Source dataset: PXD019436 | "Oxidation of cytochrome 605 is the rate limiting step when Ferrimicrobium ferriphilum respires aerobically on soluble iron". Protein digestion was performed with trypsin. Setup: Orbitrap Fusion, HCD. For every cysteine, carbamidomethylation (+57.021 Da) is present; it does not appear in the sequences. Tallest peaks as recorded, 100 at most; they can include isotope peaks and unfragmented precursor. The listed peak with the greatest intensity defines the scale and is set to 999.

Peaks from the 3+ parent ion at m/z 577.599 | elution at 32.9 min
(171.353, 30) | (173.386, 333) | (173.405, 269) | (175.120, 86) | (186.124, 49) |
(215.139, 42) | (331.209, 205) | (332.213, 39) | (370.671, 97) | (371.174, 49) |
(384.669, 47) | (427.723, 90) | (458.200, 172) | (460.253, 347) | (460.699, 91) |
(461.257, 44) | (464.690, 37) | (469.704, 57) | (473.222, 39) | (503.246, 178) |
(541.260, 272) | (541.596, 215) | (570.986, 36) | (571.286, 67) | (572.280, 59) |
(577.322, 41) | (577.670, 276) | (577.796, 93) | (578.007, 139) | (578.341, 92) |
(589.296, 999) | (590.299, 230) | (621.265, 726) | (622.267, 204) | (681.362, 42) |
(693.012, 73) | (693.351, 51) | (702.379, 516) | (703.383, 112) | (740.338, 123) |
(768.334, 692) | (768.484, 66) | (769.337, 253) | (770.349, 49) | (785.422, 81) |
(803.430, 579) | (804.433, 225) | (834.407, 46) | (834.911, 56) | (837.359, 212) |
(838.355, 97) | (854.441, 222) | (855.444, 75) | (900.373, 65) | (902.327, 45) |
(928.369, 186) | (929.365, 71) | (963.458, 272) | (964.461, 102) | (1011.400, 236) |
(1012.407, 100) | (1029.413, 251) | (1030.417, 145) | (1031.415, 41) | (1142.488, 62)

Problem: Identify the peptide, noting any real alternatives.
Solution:
  DRADYFCTLEEGVR (very strong, 99%)

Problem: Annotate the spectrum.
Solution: 175.120 y1, 331.209 y3, 460.253 y4, 589.296 y5, 702.379 y6, 803.430 y7, 963.458 y8, 458.200 b4, 621.265 b5, 768.334 b6, 384.669 b6^2, 928.369 b7, 464.690 b7^2, 1029.413 b8, 1142.488 b9, 571.286 y5-H2O, 785.422 y7-H2O, 473.222 y8-H2O^2, 1011.400 b8-H2O, 740.338 a6, 900.373 a7, 215.139 internal-TL, 332.213 y3 iso1, 461.257 y4 iso1, 590.299 y5 iso1, 622.267 b5 iso1, 703.383 y6 iso1, 769.337 b6 iso1, 804.433 y7 iso1, 929.365 b7 iso1, 964.461 y8 iso1, 1012.407 b8-H2O iso1, 1030.417 b8 iso1, 1031.415 b8 iso2

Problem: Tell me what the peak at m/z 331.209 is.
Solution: At m/z 331.209: y3, corresponding to the last 3 residues (GVR), charge 1+.

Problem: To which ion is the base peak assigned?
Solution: Assignment for m/z 589.296: y5, i.e. the last 5 residues (EEGVR), charge 1+.

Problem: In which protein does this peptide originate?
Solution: Benzoyl-CoA-dihydrodiol lyase (boxC, A0A0D8FXP5), residues 180 to 193.

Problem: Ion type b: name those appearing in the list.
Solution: b4, b5, b6, b7, b8 and b9.